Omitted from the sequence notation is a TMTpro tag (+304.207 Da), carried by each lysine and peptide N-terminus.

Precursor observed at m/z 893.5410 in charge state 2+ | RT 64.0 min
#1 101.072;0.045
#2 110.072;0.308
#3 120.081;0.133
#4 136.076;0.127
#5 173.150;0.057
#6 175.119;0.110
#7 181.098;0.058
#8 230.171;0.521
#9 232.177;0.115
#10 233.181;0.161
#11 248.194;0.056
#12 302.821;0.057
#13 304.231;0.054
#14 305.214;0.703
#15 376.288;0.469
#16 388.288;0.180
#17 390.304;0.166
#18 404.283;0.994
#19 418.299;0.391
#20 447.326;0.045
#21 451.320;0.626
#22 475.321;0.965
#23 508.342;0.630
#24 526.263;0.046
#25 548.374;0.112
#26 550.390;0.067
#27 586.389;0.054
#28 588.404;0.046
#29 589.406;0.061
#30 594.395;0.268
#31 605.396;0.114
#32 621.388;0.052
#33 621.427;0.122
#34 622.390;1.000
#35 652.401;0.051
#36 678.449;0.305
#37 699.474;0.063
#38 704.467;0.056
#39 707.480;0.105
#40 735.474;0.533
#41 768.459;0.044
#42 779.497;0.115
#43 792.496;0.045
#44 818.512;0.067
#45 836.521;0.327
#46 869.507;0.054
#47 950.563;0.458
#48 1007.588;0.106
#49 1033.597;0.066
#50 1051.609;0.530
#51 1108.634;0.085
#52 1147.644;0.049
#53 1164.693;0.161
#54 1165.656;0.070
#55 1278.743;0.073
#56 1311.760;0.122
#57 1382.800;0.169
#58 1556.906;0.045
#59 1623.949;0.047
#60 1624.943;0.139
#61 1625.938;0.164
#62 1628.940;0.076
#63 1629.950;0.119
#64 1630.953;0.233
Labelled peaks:
* 622.390 = b3
* 404.283 = b1
* 475.321 = b2
* 305.214 = cleaved tag
* 508.342 = y2
* 451.320 = y1
* 735.474 = b4
* 1051.609 = y9
* 376.288 = a1
* 950.563 = b7
* 836.521 = b5
* 678.449 = y4
* 594.395 = a3
* 1382.800 = y12
* 1164.693 = y10
* 120.081 = imm. F
* 621.427 = y3
* 1311.760 = y11
* 779.497 = y5
* 1007.588 = b8
* 707.480 = a4
* 1108.634 = b9
* 1278.743 = b11
* 1165.656 = b10
* 818.512 = b5-H2O
* 1033.597 = y9-H2O
* 1147.644 = b10-H2O
* 447.326 = a2
Peptide matches:
1) VAFITGGGTGLGK	near certain, 99%
Mods: only the fixed ones; Chemical formula: C69[13C]14H138N16[15N]4O22; Monoisotopic mass: 1785.0646 Da; Mass error: +1.6 ppm; Organism: Mus musculus; Order not fixed by the main ion series: none

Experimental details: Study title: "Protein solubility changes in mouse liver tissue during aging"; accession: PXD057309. Source organism: Mus musculus. Recorded for this sample: run type: fraction series; material: liver; fraction: 15. Proteins were proteolysed with trypsin. MS instrument: Orbitrap Exploris 480 | fragmentation: HCD.